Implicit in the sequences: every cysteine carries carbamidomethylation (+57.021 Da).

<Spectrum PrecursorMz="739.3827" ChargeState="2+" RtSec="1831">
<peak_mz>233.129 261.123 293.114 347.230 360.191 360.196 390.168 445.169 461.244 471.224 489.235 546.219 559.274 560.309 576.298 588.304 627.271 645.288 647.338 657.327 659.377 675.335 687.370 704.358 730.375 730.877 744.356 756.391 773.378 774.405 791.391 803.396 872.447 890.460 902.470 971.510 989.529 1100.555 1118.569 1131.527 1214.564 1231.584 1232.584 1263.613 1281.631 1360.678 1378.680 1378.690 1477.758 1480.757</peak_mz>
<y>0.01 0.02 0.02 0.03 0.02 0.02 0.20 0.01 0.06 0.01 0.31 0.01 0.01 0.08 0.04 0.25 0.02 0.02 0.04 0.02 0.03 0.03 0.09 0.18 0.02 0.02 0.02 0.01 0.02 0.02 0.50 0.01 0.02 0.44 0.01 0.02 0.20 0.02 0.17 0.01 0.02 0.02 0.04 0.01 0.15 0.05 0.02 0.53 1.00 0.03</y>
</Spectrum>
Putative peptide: VPYEVVSGANDTVK (0.99)
Chemical formula: C65H104N16O23 | Monoisotopic mass: 1476.7460 Da | Error: +3.3 ppm | Intensity explained: 84% | Bonds covered: 11 of 13 | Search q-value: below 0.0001
Identified fragments:
347.230	y3
576.298	y5
647.338	y6
704.358	y7
791.391	y8
890.460	y9
989.529	y10
1118.569	y11
1281.631	y12
1378.680	y13
360.191	b3
489.235	b4
588.304	b5
687.370	b6
774.405	b7
902.470	b9
1131.527	b11
1232.584	b12
559.274	y5-17
773.378	y8-18
872.447	y9-18
971.510	y10-18
1100.555	y11-18
1263.613	y12-18
1360.678	y13-18
471.224	b4-18
756.391	b7-18
1214.564	b12-18
560.309	a5
659.377	a6
730.375	parent-18(2+)
1477.758	parent
233.129	int. PY-28
261.123	int. PY
293.114	int. YE
390.168	int. PYE
675.335	int. PYEVVS
730.877	parent-18(2+) M+1

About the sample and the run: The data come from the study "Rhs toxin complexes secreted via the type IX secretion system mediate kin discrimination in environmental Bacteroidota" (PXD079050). Taxon: Chryseobacterium nematophagum. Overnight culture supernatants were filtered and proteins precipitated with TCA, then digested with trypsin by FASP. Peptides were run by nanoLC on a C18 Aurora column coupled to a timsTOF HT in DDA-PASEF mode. Conditions of this sample: material: culture supernatant (secreted proteins); time: overnight culture; extract: TCA precipitation. Enzyme used for proteolysis: trypsin. Data were collected on timsTOF HT.